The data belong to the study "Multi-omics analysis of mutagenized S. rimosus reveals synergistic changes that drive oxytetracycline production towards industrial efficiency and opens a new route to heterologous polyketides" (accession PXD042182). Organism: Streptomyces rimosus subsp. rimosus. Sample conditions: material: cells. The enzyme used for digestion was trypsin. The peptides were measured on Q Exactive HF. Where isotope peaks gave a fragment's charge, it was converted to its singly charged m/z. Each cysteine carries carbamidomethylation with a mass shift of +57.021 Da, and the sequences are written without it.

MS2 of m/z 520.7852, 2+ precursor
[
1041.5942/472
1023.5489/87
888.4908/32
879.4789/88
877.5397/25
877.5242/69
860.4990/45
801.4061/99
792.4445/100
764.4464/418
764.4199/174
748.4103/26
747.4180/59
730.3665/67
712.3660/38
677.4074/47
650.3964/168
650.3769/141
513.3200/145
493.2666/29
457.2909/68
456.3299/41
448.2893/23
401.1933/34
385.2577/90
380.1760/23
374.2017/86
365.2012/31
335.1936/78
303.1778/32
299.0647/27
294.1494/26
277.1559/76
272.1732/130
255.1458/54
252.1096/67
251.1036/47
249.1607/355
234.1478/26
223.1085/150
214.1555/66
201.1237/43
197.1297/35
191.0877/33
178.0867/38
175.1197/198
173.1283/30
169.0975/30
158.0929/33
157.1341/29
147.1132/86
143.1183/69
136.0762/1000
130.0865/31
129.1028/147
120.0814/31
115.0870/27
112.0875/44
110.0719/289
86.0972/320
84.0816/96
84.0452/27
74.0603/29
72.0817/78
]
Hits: {"YINHQLPR": 0.99}
PTMs: none
Calculated monoisotopic mass: 1039.5563 Da
Precursor mass error: -0.4 ppm
Intensity explained: 49%
Cleavages seen: 6 of 7
From protein: Putrescine aminotransferase (patA1, A0ABY3YVX3)
Position in protein: 24-31
Organism: Streptomyces rimosus
Measured neutral mass: 1039.556 Da
Stretches of unproven order: Y1-I2
Annotation:
[
1041.5942/472 ?
1023.5489/87 ?
888.4908/32 ?
879.4789/88 ?
877.5397/25 ?
877.5242/69 ?
860.4990/45 ?
801.4061/99 ?
792.4445/100 ?
764.4464/418 ?
764.4199/174 y6
748.4103/26 ?
747.4180/59 ?
730.3665/67 ?
712.3660/38 ?
677.4074/47 ?
650.3964/168 ?
650.3769/141 y5
513.3200/145 y4
493.2666/29 ?
457.2909/68 ?
456.3299/41 ?
448.2893/23 ?
401.1933/34 ?
385.2577/90 y3
380.1760/23 ?
374.2017/86 y6-NH3²⁺
365.2012/31 ?
335.1936/78 ?
303.1778/32 ?
299.0647/27 ?
294.1494/26 ?
277.1559/76 b2
272.1732/130 y2
255.1458/54 y2-NH3
252.1096/67 int NH
251.1036/47 ?
249.1607/355 a2
234.1478/26 ?
223.1085/150 ?
214.1555/66 ?
201.1237/43 ?
197.1297/35 ?
191.0877/33 ?
178.0867/38 ?
175.1197/198 y1
173.1283/30 ?
169.0975/30 ?
158.0929/33 y1-NH3
157.1341/29 ?
147.1132/86 ?
143.1183/69 ?
136.0762/1000 imm. Y
130.0865/31 ?
129.1028/147 ?
120.0814/31 ?
115.0870/27 ?
112.0875/44 imm. R-NH3
110.0719/289 imm. H
86.0972/320 imm. L/I
84.0816/96 ?
84.0452/27 imm. Q-NH3
74.0603/29 ?
72.0817/78 ?
]